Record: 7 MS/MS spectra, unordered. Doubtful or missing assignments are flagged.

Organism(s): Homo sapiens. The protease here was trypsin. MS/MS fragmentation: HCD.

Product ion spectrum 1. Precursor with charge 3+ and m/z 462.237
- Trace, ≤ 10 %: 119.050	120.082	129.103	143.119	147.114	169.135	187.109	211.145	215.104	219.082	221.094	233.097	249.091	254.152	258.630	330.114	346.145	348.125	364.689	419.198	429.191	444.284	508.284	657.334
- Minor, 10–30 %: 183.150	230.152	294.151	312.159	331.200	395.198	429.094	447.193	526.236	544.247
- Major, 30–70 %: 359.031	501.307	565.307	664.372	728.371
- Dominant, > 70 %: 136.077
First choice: VDMTPIYGLTM[Oxidation]K [very high]
Calculated monoisotopic mass: 1383.6778 Da
Neutral mass: 1383.689 Da
Residues the ladder does not order: V1-D2
Peaks accounted for: 129.103 y1-H2O, 136.077 Imm-Y, 147.114 y1, 183.150 internal-PI-CO, 187.109 a2, 211.145 internal-PI, 215.104 b2, 221.094 internal-YG, 230.152 y2-CH4SO, 233.097 internal-MT, 249.091 internal-TM[Oxidation], 294.151 y2, 330.114 internal-DMT-H2O, 331.200 y3-CH4SO, 346.145 b3, 348.125 internal-DMT, 364.689 y6++, 395.198 y3, 419.198 a4, 444.284 y4-CH4SO, 447.193 b4, 501.307 y5-CH4SO, 508.284 y4, 526.236 b5-H2O, 544.247 b5, 565.307 y5, 657.334 b6, 664.372 y6-CH4SO, 728.371 y6

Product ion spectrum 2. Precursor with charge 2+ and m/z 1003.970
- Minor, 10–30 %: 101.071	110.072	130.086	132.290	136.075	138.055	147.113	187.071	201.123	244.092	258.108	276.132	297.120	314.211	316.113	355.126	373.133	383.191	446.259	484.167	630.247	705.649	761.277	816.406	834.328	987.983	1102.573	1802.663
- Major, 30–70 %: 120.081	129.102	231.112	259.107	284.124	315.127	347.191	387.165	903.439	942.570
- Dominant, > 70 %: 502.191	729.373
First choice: EFQDAGEQVVSSPADVAEK as its M+1 isotope [high]
Calculated monoisotopic mass: 2004.9276 Da
Neutral mass: 2005.925 Da (M+1 peak)
Residues the ladder does not order: E1-V10, P13-D15, A17-E18
Peaks accounted for: 101.071 Imm-Q, 120.081 Imm-F, 129.102 y1-H2O, 130.086 y1-NH3, 147.113 y1, 187.071 internal-DA, 244.092 internal-QD, 258.108 internal-EQ, 259.107 b2-H2O, 276.132 internal-FQ, 284.124 internal-PAD, 315.127 internal-QDA, 347.191 y3, 373.133 internal-DAGE, 383.191 internal-PADV, 387.165 b3-H2O, 446.259 y4, 502.191 b4-H2O, 630.247 b6-H2O, 729.373 y7, 816.406 y8, 903.439 y9

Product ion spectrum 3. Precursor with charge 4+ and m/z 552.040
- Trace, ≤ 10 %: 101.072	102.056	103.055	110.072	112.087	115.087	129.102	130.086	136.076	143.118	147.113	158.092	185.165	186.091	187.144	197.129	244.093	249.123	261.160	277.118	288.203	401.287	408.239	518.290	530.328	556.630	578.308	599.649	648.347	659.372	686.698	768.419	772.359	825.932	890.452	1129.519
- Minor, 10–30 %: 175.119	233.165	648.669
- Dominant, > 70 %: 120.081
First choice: FIFEDQIRPQDREELLR as its M+1 isotope [moderate]; alternatively FIFEDQ[Deamidated]IRPQDREELLR [very low]
Neutral mass: 2204.131 Da (M+1 peak)
Peaks accounted for under the best match: 101.072 Imm-Q, 102.056 Imm-E, 112.087 Imm-R-NH3, 120.081 Imm-F, 158.092 y1-NH3, 175.119 y1, 233.165 a2, 244.093 internal-DQ, 249.123 internal-FE-CO, 261.160 b2, 277.118 internal-FE, 288.203 y2, 401.287 y3, 408.239 y6++, 518.290 y12+++, 530.328 y4, 556.630 y13+++, 578.308 y9++, 599.649 y14+++, 648.669 y15+++, 659.372 y5, 768.419 y12-NH3++, 825.932 y13-NH3++, 890.452 y14-NH3++

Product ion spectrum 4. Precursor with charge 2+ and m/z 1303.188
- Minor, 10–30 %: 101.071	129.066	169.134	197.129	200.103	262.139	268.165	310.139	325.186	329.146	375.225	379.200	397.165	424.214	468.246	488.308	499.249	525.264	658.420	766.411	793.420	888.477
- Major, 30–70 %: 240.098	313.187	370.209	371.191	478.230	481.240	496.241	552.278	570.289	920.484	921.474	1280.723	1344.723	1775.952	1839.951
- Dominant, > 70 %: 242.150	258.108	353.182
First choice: EQLQAPVPPDSVPSLQNM[Oxidation]GLLLDK [high]
Calculated monoisotopic mass: 2604.3469 Da
Neutral mass: 2604.361 Da
Residues the ladder does not order: E1-Q2, P6-V7, P8-V12, P13-M18, G19-L20, D23-K24
Peaks accounted for: 101.071 Imm-Q, 169.134 internal-PV-CO, 197.129 internal-PV, 200.103 internal-QA, 240.098 b2-H2O, 242.150 internal-QL, 258.108 b2, 262.139 y2, 268.165 internal-APV, 310.139 internal-PPD, 313.187 internal-LQA, 353.182 b3-H2O, 370.209 internal-QLQ, 371.191 b3, 375.225 y3, 481.240 b4-H2O, 488.308 y4, 496.241 internal-PPDSV, 499.249 b4, 552.278 b5-H2O, 570.289 b5, 658.420 y6, 766.411 b7, 888.477 y17-CH4SO++, 920.484 y17++, 1280.723 y12-CH4SO, 1344.723 y12, 1775.952 y17-CH4SO, 1839.951 y17

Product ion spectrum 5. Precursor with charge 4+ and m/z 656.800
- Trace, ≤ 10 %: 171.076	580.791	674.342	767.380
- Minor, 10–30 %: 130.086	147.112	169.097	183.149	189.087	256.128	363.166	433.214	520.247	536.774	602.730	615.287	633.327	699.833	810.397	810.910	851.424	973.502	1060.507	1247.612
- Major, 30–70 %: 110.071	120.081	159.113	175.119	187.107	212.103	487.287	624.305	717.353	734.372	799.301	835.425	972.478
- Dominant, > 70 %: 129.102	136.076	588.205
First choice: [Carbamyl]-M[Oxidation]SGEC[Carbamidomethyl]APNVSVSVSTSHTTISGGGSR [high]
Calculated monoisotopic mass: 2623.1602 Da
Neutral mass: 2623.171 Da
Residues the ladder does not order: M1-V9, S10-V11, S12-V13, T15-S16, G22-S25
Peaks accounted for: 110.071 Imm-H, 175.119 y1, 433.214 y5, 520.247 y6, 580.791 y12++, 615.287 y13-H2O++, 624.305 y13++, 633.327 y7, 717.353 y15++, 734.372 y8, 810.397 y17++, 835.425 y9, 851.424 y18-NH3++, 972.478 y10, 1247.612 y13

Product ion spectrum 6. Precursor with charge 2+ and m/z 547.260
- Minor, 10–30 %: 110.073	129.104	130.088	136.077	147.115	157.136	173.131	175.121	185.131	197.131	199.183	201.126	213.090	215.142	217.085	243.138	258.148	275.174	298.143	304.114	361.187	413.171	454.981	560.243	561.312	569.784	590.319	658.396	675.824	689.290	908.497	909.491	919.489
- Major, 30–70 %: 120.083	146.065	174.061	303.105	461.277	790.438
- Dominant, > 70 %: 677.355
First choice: [Carbamyl]-MELSESVQK [high]
Calculated monoisotopic mass: 1092.5121 Da
Neutral mass: 1092.505 Da
Residues the ladder does not order: S6-V7
Peaks accounted for: 129.104 y1-H2O, 130.088 y1-NH3, 147.115 y1, 258.148 y2-NH3, 275.174 y2, 461.277 y4, 590.319 y5, 677.355 y6, 790.438 y7, 919.489 y8

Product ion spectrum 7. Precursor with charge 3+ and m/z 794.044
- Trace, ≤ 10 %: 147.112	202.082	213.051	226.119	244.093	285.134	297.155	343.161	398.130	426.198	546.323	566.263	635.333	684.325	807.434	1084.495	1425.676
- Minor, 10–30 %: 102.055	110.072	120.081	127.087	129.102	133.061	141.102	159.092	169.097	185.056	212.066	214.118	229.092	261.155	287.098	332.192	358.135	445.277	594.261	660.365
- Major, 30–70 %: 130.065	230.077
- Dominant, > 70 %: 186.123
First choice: NVNNEVHFFENNNFNTIANK as its M+1 isotope [low]; alternatively NVN[Deamidated]NEVHFFENNNFNTIANK [very low]; alternatively NVNN[Deamidated]EVHFFENNNFNTIANK [very low]
Neutral mass: 2379.110 Da (M+1 peak)
Peaks accounted for under the best match: 102.055 Imm-E, 110.072 Imm-H, 120.081 Imm-F, 129.102 y1-H2O, 147.112 y1, 186.123 a2, 214.118 b2, 229.092 internal-NN, 244.093 internal-NE, 261.155 y2, 285.134 internal-HF, 332.192 y3, 343.161 internal-NEV, 358.135 internal-NNE, 445.277 y4, 546.323 y5, 660.365 y6, 807.434 y7, 1425.676 y12